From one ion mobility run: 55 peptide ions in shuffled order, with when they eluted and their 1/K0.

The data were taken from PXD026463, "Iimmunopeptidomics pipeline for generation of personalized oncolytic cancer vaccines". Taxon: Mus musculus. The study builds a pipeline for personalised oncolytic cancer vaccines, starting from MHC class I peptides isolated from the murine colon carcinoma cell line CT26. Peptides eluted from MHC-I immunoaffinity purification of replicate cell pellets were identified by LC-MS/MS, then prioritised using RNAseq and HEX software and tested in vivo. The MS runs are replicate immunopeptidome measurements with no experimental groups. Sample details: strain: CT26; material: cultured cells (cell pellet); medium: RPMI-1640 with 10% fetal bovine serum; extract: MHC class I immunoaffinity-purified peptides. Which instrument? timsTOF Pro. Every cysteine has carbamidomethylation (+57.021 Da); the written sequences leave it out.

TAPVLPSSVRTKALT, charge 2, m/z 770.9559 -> 1/K0 1.144, RT 15.9 min
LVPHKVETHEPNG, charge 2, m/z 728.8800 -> 1/K0 1.046, RT 10.7 min
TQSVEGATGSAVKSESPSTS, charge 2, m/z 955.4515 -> 1/K0 1.161, RT 12.5 min
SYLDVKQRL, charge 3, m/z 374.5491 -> 1/K0 0.773, RT 15.1 min
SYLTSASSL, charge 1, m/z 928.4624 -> 1/K0 1.165, RT 20.2 min
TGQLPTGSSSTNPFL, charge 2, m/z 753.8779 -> 1/K0 1.036, RT 24.0 min
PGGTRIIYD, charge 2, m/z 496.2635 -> 1/K0 0.836, RT 14.9 min
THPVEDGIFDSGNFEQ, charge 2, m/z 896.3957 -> 1/K0 1.117, RT 21.2 min
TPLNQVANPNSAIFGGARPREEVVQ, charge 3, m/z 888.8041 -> 1/K0 1.070, RT 20.5 min
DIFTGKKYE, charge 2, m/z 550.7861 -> 1/K0 0.897, RT 15.9 min
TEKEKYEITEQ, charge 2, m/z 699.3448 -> 1/K0 1.028, RT 10.3 min
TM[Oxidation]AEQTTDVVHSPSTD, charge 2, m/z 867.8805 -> 1/K0 1.088, RT 13.0 min
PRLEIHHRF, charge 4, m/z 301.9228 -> 1/K0 0.676, RT 11.0 min
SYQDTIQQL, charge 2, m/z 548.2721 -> 1/K0 0.882, RT 20.3 min
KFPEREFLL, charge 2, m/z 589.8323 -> 1/K0 0.934, RT 20.2 min
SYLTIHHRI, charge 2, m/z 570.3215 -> 1/K0 0.954, RT 11.3 min
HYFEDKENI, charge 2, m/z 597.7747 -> 1/K0 0.954, RT 13.0 min
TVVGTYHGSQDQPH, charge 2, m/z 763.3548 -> 1/K0 1.084, RT 10.0 min
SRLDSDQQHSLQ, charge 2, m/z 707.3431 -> 1/K0 1.009, RT 9.7 min
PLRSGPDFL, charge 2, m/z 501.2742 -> 1/K0 0.837, RT 20.5 min
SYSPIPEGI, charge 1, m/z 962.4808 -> 1/K0 1.079, RT 23.3 min
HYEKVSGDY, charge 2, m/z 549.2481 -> 1/K0 0.913, RT 9.0 min
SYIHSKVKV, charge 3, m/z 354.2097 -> 1/K0 0.729, RT 9.0 min
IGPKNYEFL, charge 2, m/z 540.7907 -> 1/K0 0.900, RT 20.7 min
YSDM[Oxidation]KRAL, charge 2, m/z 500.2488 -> 1/K0 0.857, RT 8.7 min
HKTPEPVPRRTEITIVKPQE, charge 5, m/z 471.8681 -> 1/K0 0.867, RT 12.4 min
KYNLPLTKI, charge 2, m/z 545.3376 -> 1/K0 0.892, RT 19.4 min
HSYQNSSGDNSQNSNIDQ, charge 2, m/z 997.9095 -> 1/K0 1.156, RT 9.4 min
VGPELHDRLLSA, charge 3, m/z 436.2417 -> 1/K0 0.736, RT 17.1 min
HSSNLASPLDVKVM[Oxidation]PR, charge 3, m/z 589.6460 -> 1/K0 0.960, RT 14.8 min
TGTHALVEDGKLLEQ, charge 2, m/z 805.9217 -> 1/K0 1.102, RT 16.8 min
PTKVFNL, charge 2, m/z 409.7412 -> 1/K0 0.776, RT 20.7 min
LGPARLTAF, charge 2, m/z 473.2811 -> 1/K0 0.803, RT 19.9 min
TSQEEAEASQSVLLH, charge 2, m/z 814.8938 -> 1/K0 1.072, RT 16.9 min
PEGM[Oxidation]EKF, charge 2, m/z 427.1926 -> 1/K0 0.775, RT 12.4 min
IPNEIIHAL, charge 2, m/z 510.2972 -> 1/K0 0.869, RT 21.5 min
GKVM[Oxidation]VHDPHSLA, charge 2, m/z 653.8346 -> 1/K0 0.971, RT 13.4 min
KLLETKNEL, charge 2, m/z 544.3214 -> 1/K0 0.918, RT 12.3 min
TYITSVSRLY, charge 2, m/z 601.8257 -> 1/K0 0.947, RT 20.2 min
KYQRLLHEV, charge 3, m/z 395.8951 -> 1/K0 0.777, RT 10.6 min
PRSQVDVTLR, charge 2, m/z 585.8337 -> 1/K0 0.953, RT 10.1 min
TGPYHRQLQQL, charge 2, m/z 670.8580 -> 1/K0 0.991, RT 11.7 min
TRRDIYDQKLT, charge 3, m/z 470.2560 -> 1/K0 0.817, RT 10.7 min
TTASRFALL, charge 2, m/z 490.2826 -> 1/K0 0.842, RT 20.3 min
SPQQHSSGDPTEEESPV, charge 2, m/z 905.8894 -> 1/K0 1.100, RT 12.2 min
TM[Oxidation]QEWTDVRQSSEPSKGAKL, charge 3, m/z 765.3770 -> 1/K0 0.999, RT 13.4 min
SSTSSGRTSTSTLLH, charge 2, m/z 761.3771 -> 1/K0 1.122, RT 10.3 min
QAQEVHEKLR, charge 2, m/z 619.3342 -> 1/K0 0.979, RT 9.6 min
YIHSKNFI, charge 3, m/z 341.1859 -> 1/K0 0.684, RT 12.2 min
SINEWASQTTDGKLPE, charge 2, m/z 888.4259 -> 1/K0 1.121, RT 19.8 min
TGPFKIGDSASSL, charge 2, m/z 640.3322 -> 1/K0 0.960, RT 20.0 min
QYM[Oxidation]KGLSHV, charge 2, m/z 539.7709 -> 1/K0 0.899, RT 3.8 min
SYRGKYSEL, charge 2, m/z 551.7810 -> 1/K0 0.925, RT 10.1 min
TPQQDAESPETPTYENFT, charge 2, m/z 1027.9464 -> 1/K0 1.182, RT 20.7 min
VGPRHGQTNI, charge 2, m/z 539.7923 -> 1/K0 0.873, RT 3.3 min